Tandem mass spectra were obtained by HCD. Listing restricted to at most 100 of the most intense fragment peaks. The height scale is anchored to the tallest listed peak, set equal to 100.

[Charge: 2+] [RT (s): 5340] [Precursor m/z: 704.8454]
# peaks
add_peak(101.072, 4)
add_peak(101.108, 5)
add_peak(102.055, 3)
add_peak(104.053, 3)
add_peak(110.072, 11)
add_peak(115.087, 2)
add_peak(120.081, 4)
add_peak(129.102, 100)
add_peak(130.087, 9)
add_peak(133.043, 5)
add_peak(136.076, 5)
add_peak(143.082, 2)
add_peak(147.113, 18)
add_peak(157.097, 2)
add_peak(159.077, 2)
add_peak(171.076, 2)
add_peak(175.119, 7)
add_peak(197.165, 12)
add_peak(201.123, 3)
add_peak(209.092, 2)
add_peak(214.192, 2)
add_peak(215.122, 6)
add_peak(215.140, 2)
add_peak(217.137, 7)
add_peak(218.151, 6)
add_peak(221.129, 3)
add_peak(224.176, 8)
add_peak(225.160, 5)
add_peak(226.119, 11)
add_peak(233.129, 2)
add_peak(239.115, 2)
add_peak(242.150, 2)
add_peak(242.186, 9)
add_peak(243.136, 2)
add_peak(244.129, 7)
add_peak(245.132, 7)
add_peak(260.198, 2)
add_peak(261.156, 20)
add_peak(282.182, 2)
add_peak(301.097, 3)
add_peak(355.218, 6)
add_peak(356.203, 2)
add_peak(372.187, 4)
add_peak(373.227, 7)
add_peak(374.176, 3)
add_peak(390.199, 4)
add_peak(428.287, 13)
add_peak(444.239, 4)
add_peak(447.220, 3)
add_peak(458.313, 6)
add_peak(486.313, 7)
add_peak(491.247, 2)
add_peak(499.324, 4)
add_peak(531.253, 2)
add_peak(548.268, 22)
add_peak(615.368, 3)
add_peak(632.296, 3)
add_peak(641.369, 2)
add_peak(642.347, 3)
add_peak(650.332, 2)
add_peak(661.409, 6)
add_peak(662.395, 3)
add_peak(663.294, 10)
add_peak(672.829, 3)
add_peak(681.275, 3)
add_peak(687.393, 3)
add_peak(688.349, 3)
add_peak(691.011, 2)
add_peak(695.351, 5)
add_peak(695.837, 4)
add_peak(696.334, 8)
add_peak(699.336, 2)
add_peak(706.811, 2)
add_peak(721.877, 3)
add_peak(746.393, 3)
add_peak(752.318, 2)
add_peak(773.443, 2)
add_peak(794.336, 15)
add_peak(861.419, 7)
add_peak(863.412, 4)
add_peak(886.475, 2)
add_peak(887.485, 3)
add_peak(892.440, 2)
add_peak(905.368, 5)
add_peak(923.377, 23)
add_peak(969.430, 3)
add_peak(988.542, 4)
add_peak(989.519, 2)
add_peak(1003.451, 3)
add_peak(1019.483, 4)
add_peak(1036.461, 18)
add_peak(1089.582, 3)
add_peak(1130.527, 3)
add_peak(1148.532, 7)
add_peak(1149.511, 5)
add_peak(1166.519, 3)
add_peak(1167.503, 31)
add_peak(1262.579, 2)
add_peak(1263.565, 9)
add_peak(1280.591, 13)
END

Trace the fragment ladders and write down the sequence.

The precursor at m/z 704.8454, charge 2+, has a neutral mass of 1407.676 Da.

y series from the C-terminal end, starting value H2O + H+ (19.018):
y1 147.113: +128.095 = K
y2 261.156: +114.043 = N
y3 390.199: +129.043 = E
y4 491.247: +101.048 = T
y5 548.268: +57.021 = G
y6 663.294: +115.026 = D
y7 794.336: +131.042 = M
y8 923.377: +129.041 = E
y9 1036.461: +113.084 = L/I
y10 1167.503: +131.042 = M
y11 1280.591: +113.088 = L/I
Whole peptide (MH+) minus the last y ion: 128.09 = K

We read the b series from the N-terminus, starting from a proton (1.007):
b2 242.186: +241.179 = possibly K + L/I
b3 373.227: +131.041 = M
b4 486.313: +113.086 = L/I
b6 746.393: +260.080 = possibly E + M
b7 861.419: +115.026 = D
b9 1019.483: +158.064 = possibly A + S, or G + T
b10 1148.532: +129.049 = E
b11 1262.579: +114.047 = N
Whole peptide (MH+, less water) minus the last b ion: 128.09 = K

Sequence matched: KLMIEMDGTENK (theoretical mass 1407.674 Da). The mass differences alone cannot distinguish L from I.

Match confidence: high
Peaks accounted for: 101.11: a1+, 102.06: imm. E, 104.05: imm. M, 129.10: y1-H2O+, 130.09: y1-NH3+, 147.11: y1+, 159.08: internal GT, 214.19: a2+, 215.14: internal IE-CO, 217.14: internal LM-CO, 224.18: b2-H2O+, 225.16: b2-NH3+, 242.19: b2+, 243.14: internal IE, 244.13: y2-NH3+, 245.13: internal LM, 261.16: y2+, 355.22: b3-H2O+, 356.20: b3-NH3+, 372.19: y3-H2O+, 373.23: b3+, 374.18: internal MIE, 390.20: y3+, 458.31: a4+, 486.31: b4+, 491.25: y4+, 548.27: y5+, 663.29: y6+, 695.84: p-H2O++, 696.33: p-NH3++, 746.39: b6+, 794.34: y7+, 861.42: b7+, 905.37: y8-H2O+, 923.38: y8+, 1019.48: b9+, 1036.46: y9+, 1130.53: b10-H2O+, 1148.53: b10+, 1167.50: y10+, 1262.58: b11+, 1263.57: y11-NH3+, 1280.59: y11+